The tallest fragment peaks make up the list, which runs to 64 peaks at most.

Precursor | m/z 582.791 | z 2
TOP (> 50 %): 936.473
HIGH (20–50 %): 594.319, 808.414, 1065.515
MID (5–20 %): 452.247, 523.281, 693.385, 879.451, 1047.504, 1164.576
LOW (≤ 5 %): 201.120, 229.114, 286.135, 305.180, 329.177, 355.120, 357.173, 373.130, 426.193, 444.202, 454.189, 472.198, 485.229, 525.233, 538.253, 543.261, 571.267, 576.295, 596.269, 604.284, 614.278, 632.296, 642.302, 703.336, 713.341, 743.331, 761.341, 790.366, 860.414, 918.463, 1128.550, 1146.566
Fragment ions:
- y3, 305.180
- y4, 452.247
- y5, 523.281
- y6, 594.319
- y7, 693.385
- y8, 808.414
- y9, 879.451
- y10, 936.473
- y11, 1065.515
- b2, 229.114
- b3, 286.135
- b4, 357.173
- b5, 472.198
- b6, 571.267
- b7, 642.302
- b8, 713.341
- b9, 860.414
- y10-H2O, 918.463
- y11-H2O, 1047.504
- b5-H2O, 454.189
- a2, 201.120
- a4, 329.177
- a5, 444.202
- precursor, 1164.576
- int EGAD, 373.130
Match: VEGADVAAFASK
Estimated confidence: secure
Not ruled out: none
Mods: none
Elemental formula: C51H81N13O18
Calculated mass: 1163.5823 Da
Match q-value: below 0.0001
Organism: Periconia digitata
Stretches of unproven order: A10-K12

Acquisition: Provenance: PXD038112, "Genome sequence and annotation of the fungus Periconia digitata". The sample is from Periconia digitata. The sample: strain: Y3 (CNCM I-4278); material: mycelium. Digestion was done with trypsin. Instrument used: timsTOF Pro.